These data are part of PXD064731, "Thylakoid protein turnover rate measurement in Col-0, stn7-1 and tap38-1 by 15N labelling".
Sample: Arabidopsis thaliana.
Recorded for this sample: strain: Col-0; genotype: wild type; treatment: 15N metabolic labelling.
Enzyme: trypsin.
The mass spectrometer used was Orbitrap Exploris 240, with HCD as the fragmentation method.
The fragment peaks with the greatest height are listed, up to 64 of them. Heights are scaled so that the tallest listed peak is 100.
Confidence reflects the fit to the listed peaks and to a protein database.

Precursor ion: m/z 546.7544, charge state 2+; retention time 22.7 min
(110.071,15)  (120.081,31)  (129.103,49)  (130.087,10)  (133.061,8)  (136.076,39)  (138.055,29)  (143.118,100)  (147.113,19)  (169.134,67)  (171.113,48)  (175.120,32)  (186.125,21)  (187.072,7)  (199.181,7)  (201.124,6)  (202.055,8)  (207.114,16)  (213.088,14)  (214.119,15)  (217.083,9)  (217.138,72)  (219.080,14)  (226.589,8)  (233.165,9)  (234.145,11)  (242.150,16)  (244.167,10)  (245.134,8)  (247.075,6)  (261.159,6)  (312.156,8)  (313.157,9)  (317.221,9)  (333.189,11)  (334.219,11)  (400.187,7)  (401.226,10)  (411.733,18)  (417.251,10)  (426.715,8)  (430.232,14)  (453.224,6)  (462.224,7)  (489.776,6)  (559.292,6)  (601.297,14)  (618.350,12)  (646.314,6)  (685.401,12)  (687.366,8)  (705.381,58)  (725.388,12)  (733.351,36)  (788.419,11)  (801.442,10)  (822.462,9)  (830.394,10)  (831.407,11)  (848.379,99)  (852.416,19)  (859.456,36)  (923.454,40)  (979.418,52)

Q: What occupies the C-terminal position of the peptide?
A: R, that is, arginine.

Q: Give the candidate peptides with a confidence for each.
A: IMDSNDLER
Assignment confidence: 99%
Competing matches: nothing close

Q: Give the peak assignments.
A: 848.379 y7; 217.138 a2; 979.418 y8; 733.351 y6; 175.120 y1; 417.251 y3; 245.134 b2; 646.314 y5
Probably mixed in: AVAM[Oxidation]SATEGLK, 2+, precursor 547.28. Ions: 147.113 y1; 171.113 b2; 242.150 b3; 317.221 y3; 618.350 y6; 705.381 y7; 852.416 y8; 923.454 y9